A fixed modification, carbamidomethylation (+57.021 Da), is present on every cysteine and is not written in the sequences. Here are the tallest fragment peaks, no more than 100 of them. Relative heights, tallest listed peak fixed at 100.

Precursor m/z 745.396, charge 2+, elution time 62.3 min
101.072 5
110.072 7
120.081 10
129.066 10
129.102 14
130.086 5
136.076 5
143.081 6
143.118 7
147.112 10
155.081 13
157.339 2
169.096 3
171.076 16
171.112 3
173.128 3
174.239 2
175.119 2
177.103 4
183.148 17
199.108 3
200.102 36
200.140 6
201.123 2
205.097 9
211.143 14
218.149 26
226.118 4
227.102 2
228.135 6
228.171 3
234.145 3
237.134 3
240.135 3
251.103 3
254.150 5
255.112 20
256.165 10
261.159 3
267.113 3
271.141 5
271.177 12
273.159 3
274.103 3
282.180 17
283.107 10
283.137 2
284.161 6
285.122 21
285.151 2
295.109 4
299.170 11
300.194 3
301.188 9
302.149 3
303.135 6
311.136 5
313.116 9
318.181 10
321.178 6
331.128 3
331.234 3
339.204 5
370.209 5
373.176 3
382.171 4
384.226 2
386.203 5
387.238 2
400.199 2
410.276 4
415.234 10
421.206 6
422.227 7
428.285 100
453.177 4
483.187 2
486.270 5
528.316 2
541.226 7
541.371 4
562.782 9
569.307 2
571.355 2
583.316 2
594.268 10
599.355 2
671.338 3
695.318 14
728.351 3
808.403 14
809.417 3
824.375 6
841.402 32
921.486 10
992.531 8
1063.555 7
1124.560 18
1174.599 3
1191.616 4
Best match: GAAVQAAILTGDTSSK
How sure: 99%
Elemental formula: C62H108N18O24
Theoretical neutral mass: 1488.7784 Da
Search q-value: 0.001
Protein match: Heat shock protein 70 (DASC09_056250, A0AAV5QUU3)
Position in protein: 374-389
Specificity: one end was not made by the enzyme
Order not fixed by the main ion series: G1-A2, G11-D12
Ions assigned:
- a2, 101.072
- b2, 129.066
- y1-H2O, 129.102
- y1-NH3, 130.086
- y1, 147.112
- b3, 200.102
- y2, 234.145
- int AAI, 256.165
- int QAA, 271.141
- a4, 271.177
- int TGD, 274.103
- b4, 299.170
- y3, 321.178
- int AAVQ, 370.209
- int QAAI, 384.226
- y4, 422.227
- b7, 569.307
- y6, 594.268
- y7, 695.318
- y8, 808.403
- y9, 921.486
- y10, 992.531
- y11, 1063.555
- y12-NH3, 1174.599
- y12, 1191.616

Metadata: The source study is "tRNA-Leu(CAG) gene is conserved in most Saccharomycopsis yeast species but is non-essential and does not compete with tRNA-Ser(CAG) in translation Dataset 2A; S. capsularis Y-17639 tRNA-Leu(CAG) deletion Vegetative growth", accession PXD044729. This one is from Saccharomycopsis capsularis. Cells from YPD agar (3 days, 25°C) lysed and digested with LysC/trypsin using the Preomics iST kit (whole lysate or iST fractionation); C18 nanoLC with an ACN gradient; Q Exactive data-dependent top-12 HCD acquisition. The sample: strain: NRRL Y-17639; genotype: tRNA-Leu(CAG) deletion; material: cells; medium: YPD agar; time: 3 days vegetative growth. Digestion was done with trypsin. Data were collected with HCD fragmentation on Q Exactive.